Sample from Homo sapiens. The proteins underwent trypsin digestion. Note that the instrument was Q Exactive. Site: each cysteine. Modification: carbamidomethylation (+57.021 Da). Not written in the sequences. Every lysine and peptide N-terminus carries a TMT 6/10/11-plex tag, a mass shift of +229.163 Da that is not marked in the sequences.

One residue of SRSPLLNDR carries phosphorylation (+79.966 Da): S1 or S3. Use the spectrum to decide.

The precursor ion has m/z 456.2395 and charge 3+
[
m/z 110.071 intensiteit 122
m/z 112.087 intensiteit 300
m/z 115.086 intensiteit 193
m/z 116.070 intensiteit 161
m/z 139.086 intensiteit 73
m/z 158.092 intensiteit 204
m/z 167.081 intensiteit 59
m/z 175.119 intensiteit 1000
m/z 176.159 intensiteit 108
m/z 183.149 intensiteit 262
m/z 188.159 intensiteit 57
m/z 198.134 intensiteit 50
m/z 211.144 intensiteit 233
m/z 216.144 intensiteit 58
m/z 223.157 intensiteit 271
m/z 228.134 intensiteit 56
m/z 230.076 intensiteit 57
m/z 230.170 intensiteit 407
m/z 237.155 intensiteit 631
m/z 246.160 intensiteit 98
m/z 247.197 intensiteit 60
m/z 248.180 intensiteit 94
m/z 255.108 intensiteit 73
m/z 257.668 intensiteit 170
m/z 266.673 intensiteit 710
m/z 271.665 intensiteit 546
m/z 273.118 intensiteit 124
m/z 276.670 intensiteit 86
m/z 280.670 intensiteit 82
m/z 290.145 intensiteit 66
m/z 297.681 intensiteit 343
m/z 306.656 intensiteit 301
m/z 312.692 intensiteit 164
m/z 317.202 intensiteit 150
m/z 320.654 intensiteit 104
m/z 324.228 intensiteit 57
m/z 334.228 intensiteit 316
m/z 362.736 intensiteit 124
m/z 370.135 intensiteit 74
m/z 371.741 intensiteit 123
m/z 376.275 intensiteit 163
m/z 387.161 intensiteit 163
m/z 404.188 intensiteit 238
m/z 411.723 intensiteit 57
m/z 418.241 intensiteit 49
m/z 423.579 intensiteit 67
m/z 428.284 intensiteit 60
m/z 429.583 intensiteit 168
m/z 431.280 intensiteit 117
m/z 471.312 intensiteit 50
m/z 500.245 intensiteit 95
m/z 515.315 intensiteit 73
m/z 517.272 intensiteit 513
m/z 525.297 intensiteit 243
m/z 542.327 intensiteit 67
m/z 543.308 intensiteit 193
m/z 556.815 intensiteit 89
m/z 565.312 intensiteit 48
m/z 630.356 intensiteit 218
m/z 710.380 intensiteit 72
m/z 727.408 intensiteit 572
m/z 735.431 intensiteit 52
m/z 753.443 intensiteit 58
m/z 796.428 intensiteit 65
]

The position is S3, as in SRS(+79.97)PLLNDR. Agreement with b(2)²⁺ at 237.155 and b(1) at 317.202 is found for S3 but not for S1.

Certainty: confident
What each peak is: immonium R-NH3 at 112.087, y(1)-NH3 at 158.092, y(1) at 175.119, int. PL-CO at 183.149, int. PL at 211.144, int. LN at 228.134, int. ND at 230.076, tag ion at 230.170, b(2)²⁺ at 237.155, b(3)-H3PO4²⁺ at 271.665, y(2)-NH3 at 273.118, y(2) at 290.145, b(1) at 317.202, b(3)²⁺ at 320.654, int. PLL at 324.228, y(3)-NH3 at 387.161, y(3) at 404.188, prec-H3PO4³⁺ at 423.579, y(4)-NH3 at 500.245, y(4) at 517.272, b(3)-H3PO4 at 542.327, y(5) at 630.356, y(6)-NH3 at 710.380, y(6) at 727.408, y(7)-H3PO4 at 796.428